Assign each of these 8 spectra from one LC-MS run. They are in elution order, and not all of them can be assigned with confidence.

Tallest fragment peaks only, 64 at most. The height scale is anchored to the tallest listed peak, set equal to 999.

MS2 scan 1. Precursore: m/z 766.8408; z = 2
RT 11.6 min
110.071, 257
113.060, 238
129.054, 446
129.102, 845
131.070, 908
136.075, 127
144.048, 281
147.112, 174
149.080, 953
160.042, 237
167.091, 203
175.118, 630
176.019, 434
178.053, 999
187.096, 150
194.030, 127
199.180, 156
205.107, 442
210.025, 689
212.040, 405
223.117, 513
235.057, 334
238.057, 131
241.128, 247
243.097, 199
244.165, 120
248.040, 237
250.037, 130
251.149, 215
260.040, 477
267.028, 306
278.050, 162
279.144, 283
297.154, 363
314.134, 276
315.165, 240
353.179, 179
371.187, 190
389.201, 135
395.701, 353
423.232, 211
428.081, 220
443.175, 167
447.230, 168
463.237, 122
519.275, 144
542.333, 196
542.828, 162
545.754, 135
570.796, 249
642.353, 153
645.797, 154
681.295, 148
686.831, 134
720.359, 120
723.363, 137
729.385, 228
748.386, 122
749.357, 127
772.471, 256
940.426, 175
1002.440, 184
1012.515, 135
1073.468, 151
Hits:
- [Acetyl]-AEAEAGGDEARC[Carbamidomethyl]VR | strong
Molecular formula: C59H97N21O25S; Intensity explained: 11%; Source protein: Glycerol-3-phosphate phosphatase (Pgp, Q8CHP8); Species: Mus musculus
Fragment ions: 175.118 -> y1, 243.097 -> b2, 314.134 -> b3, 443.175 -> b4, 545.754 -> y10(2+), 645.797 -> y12(2+), 1002.440 -> y9-NH3, 1073.468 -> y10-NH3

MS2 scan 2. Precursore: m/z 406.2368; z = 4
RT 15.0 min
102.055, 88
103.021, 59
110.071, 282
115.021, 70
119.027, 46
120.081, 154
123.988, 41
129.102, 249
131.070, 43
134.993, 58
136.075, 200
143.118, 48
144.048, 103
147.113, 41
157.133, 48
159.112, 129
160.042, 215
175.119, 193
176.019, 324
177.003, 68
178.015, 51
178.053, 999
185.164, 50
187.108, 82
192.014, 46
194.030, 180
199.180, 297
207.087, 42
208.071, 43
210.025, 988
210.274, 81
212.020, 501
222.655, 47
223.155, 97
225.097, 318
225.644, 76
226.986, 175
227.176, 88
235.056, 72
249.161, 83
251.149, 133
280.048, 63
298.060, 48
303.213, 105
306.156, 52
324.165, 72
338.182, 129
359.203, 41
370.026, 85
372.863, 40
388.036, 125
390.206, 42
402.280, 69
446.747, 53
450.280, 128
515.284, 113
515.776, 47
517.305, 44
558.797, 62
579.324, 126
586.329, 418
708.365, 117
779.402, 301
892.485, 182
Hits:
- YLTTAVITNKDVRK | strong
Molecular formula: C72H124N20O22; Intensity explained: 8%; Source protein: Eukaryotic translation initiation factor 3 subunit E (Eif3e, P60229); Species: Mus musculus
Fragment ions: 129.102 -> y1-H2O, 136.075 -> imm(Y), 147.113 -> y1, 249.161 -> a2, 303.213 -> y2, 402.280 -> y3, 517.305 -> y4

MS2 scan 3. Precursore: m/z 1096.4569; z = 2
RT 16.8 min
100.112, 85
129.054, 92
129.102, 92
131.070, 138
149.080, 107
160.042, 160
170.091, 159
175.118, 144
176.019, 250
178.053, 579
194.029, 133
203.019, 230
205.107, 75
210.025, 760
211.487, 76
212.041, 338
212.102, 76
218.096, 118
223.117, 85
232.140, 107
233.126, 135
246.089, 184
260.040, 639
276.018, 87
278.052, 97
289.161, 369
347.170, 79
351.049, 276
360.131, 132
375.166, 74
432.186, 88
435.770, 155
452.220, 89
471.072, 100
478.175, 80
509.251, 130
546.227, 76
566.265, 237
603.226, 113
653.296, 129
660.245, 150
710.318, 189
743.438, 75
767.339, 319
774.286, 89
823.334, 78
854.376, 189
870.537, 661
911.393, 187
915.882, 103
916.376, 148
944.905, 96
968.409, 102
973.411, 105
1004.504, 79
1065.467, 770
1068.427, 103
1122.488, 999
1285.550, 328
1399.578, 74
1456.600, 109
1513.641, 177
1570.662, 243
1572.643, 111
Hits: no reliable match

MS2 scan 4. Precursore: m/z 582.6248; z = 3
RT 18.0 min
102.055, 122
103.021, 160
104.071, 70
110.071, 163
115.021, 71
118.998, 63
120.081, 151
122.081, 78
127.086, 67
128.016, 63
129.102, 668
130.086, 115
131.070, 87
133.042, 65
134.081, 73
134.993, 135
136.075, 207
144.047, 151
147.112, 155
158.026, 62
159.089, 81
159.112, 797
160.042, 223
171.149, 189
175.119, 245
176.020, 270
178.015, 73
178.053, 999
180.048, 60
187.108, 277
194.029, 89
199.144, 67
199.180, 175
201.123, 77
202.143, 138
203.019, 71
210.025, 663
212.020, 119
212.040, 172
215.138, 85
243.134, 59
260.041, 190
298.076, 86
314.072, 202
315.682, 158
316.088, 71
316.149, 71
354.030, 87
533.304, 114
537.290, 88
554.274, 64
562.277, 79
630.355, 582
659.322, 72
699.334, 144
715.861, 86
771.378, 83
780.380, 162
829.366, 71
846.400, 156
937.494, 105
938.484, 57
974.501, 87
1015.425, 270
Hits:
- SVELEDVKFHQC[Carbamidomethyl]VR | very strong
Molecular formula: C75H120N22O24S; Intensity explained: 27%
Fragment ions: 102.055 -> imm(E), 110.071 -> imm(H), 120.081 -> imm(F), 133.042 -> imm(C(cam)), 159.112 -> a2, 175.119 -> y1, 187.108 -> b2, 316.149 -> b3, 537.290 -> y8(2+), 562.277 -> y4, 659.322 -> y10(2+), 699.334 -> y5, 715.861 -> y11(2+), 771.378 -> y12-H2O(2+), 780.380 -> y12(2+), 829.366 -> y6-NH3, 846.400 -> y6, 974.501 -> y7

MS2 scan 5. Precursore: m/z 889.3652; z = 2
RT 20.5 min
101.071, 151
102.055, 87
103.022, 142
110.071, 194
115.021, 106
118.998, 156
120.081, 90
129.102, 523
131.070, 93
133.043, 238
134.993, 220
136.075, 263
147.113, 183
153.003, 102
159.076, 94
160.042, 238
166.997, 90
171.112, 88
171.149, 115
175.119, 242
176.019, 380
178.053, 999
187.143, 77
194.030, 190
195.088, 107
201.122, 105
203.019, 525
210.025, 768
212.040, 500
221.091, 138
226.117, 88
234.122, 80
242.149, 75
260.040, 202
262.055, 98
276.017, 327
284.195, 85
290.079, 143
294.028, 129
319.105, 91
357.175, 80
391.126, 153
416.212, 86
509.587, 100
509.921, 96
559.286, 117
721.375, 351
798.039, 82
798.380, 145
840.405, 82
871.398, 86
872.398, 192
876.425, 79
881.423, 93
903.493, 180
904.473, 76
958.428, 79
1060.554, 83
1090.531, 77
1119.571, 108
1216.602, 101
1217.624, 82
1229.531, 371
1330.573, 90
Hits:
- SAC[Carbamidomethyl]ETPSSSSLDDYMK | strong
Molecular formula: C71H112N18O31S2; Intensity explained: 18%; Source protein: Dual specificity protein kinase TTK (Ttk, P35761); Species: Mus musculus
Fragment ions: 102.055 -> imm(E), 129.102 -> y1-H2O, 133.043 -> imm(C(cam)), 136.075 -> imm(Y), 147.113 -> y1, 159.076 -> b2, 319.105 -> b3, 871.398 -> y7, 958.428 -> y8, 1229.531 -> y11, 1330.573 -> y12

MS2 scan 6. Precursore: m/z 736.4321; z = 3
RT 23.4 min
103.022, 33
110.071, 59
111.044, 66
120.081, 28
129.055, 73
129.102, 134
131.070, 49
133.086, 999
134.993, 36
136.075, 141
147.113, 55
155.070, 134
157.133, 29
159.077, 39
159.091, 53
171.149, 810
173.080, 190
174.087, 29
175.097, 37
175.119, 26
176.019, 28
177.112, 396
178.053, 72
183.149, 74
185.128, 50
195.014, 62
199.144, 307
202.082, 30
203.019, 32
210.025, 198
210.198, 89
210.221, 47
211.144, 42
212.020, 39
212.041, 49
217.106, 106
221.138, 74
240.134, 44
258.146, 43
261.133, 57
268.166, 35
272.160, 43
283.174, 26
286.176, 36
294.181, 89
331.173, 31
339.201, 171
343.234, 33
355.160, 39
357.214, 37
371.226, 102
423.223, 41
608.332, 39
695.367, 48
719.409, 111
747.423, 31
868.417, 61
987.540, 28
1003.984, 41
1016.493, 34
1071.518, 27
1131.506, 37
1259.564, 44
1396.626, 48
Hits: not identified

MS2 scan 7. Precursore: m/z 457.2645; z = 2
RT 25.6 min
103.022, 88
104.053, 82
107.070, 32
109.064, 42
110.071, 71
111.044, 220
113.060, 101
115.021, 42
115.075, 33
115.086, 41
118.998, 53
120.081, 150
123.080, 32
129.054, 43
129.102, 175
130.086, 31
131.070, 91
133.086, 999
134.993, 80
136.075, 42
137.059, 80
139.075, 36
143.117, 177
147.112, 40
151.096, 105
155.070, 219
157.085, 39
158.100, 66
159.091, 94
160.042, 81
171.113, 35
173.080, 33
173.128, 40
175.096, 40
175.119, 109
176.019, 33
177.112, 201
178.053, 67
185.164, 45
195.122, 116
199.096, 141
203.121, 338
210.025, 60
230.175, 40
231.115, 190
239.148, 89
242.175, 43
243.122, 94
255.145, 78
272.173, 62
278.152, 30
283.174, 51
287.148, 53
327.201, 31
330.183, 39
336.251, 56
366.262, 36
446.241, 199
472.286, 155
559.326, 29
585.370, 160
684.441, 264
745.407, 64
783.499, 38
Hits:
- DRGLSIPR | strong
Molecular formula: C38H68N14O12; Intensity explained: 9%; Source protein: U6 snRNA-associated Sm-like protein LSm1 (Lsm1, Q8VC85); Species: Mus musculus
Fragment ions: 175.119 -> y1, 255.145 -> y2-NH3, 272.173 -> y2, 472.286 -> y4, 585.370 -> y5

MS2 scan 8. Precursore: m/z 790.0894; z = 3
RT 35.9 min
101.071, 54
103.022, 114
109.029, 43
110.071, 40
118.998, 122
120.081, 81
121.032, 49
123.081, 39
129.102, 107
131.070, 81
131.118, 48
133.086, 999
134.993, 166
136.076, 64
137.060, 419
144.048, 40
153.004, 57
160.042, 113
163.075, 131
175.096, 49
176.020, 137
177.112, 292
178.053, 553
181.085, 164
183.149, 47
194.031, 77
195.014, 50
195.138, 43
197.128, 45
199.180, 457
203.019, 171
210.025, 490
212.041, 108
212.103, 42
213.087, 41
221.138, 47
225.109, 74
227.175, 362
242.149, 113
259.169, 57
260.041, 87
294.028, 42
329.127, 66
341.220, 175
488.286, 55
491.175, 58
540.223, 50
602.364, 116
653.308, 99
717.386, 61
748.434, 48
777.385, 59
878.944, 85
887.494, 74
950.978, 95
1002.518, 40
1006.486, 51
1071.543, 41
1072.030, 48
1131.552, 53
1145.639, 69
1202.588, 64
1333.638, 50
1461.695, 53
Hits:
- IILQGSPVVQMAEDAVDGERLK | very strong
Molecular formula: C102H174N28O34S; Intensity explained: 23%; Source protein: Complement C3 (C3, P01027); Species: Mus musculus
Fragment ions: 101.071 -> imm(Q), 129.102 -> y1-H2O, 199.180 -> a2, 227.175 -> b2, 602.364 -> y5, 717.386 -> y6, 878.944 -> y16(2+), 887.494 -> y8, 950.978 -> y18(2+), 1002.518 -> y9, 1006.486 -> y19-NH3(2+), 1071.543 -> y20(2+), 1131.552 -> y10, 1202.588 -> y11, 1333.638 -> y12, 1461.695 -> y13

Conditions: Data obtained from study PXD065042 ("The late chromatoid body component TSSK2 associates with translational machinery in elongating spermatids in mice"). organism=Mus musculus. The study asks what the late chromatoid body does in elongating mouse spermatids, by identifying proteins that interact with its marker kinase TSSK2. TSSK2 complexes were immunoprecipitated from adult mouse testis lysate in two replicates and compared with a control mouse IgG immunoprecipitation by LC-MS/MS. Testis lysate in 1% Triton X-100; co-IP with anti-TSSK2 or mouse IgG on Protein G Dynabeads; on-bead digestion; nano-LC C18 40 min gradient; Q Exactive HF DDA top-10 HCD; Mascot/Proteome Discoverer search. Proteolytic enzyme: trypsin. Note that the data were acquired on Q Exactive HF with HCD fragmentation.